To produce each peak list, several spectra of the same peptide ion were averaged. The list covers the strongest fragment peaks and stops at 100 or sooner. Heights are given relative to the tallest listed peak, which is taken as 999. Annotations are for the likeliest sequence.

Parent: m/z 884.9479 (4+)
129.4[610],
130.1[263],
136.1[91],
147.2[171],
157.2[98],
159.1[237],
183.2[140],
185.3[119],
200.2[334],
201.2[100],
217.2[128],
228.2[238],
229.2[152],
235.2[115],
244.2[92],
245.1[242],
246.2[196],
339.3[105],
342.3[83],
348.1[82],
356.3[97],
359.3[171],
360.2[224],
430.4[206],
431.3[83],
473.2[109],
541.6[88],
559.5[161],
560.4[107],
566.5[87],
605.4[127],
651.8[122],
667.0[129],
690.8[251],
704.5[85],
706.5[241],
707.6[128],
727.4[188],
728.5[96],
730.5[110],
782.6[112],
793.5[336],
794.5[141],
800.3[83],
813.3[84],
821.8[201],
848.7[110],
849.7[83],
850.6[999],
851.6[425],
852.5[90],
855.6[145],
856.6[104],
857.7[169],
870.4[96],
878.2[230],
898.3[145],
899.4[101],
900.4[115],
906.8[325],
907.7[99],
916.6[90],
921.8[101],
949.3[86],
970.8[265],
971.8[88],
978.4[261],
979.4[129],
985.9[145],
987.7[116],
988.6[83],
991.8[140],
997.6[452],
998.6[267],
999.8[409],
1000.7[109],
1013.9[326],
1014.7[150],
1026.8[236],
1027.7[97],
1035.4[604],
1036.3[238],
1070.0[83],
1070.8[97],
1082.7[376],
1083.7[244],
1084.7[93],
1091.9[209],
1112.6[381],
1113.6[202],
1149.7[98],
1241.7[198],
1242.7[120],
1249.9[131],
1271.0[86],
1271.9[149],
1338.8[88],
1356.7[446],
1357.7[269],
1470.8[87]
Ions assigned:
y1 +K: 147.2
y3 +LV: 359.3
y4 +A: 430.4
y5 +E: 559.5
y6 +F: 706.5
y7 +S: 793.5
y8 +G: 850.6
y9 +F: 997.6
y10 +D: 1112.6
y11 +E: 1241.7
y12 +D: 1356.7
y17 2+: 949.3
b2 +NL: 228.2
b3 +K: 356.3
b5 +PI: 566.5
b7 +SE: 782.6
b11: 1082.7
b15: 1470.8
b24 2+: 1271.0
y1-NH3: 130.1
b3-NH3: 339.3
a2: 200.2
W immonium: 159.1
y4 iso1: 431.3
y7 iso1: 794.5
y8 iso1: 851.6
y9 iso1: 998.6
b11 iso1: 1083.7
y10 iso1: 1113.6
y11 iso1: 1242.7
y12 iso1: 1357.7
Proposed peptides: {"NLKPISEGGGEPPHGK(ac)LGWAIDEDFGSFEALVK": 0.98}
Modified residues: acetylation on K16
Molecular formula: C161H242N40O50
Share of listed intensity explained: 42%

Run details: The sample is from Zea mays. Fragmentation method: HCD. Fragment m/z values are accurate only to about 0.5.